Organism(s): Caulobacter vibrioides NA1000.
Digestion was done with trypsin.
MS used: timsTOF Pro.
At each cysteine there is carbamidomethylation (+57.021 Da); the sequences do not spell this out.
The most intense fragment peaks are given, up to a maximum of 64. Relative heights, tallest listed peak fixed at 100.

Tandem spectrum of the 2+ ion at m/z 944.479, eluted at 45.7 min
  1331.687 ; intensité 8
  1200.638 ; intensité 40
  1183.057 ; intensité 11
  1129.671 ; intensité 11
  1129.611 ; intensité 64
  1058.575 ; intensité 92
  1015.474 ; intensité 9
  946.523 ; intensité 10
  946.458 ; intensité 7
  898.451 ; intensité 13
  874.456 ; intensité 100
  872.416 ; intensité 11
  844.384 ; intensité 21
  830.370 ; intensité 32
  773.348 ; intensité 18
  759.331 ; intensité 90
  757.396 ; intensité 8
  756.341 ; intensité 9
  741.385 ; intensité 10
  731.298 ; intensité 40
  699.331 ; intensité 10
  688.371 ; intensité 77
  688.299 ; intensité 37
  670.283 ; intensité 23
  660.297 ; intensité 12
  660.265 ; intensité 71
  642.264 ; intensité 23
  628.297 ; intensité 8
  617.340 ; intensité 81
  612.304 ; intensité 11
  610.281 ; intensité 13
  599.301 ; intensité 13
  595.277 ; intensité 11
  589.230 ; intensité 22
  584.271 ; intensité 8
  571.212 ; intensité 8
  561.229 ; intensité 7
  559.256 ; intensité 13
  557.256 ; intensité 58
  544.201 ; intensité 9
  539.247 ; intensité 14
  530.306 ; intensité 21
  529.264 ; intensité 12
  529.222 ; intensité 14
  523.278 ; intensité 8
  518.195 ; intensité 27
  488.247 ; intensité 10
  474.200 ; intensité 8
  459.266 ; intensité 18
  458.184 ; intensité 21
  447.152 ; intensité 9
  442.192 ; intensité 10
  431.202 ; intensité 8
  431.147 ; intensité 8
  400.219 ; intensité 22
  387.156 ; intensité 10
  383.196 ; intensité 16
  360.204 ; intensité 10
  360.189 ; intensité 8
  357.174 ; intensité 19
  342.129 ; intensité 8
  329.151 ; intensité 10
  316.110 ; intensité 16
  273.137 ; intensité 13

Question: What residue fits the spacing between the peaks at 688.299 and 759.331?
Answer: They sit 71.032 apart, and that matches alanine (A) (residue mass 71.037).

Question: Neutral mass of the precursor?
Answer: With 1.00728 as the proton mass, (m/z − 1.00728) × 2 = 1886.943 Da.

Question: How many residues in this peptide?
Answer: It contains 20 residues.

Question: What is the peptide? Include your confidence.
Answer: VAADAEMAALAWASAVAGGR
Conf.: 99%

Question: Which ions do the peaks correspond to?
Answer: y(4) at 360.204 | y(5) +V at 459.266 | y(6) +A at 530.306 | y(7) +S at 617.340 | y(8) +A at 688.371 | y(9) +W at 874.456 | y(11) +LA at 1058.575 | y(12) +A at 1129.611 | y(13) +A at 1200.638 | y(14) +M at 1331.687 | b(4) at 357.174 | b(6) +AE at 557.256 | b(7) +M at 688.299 | b(8) +A at 759.331 | b(9) +A at 830.370 | y(16)-H2O++ at 757.396 | b(6)-H2O at 539.247 | b(7)-H2O at 670.283 | a(6) at 529.264 | a(7) at 660.297 | int DAEM at 447.152